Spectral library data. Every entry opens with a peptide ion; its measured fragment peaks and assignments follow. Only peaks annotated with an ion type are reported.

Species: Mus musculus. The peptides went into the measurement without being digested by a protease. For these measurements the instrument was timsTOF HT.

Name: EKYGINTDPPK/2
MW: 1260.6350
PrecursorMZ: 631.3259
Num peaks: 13
341.2183 999 y3
421.2104 104 b3
478.2322 96 b4
502.7610 66 y9++
566.8113 104 y10++
622.3184 359 precursor-H2O++
671.3353 93 y6
784.4256 83 y7
823.4260 60 y8-H2O
841.4384 254 y8
903.4259 198 b8-H2O
921.4288 590 b8
1004.5058 594 y9
Probability correct: 0.99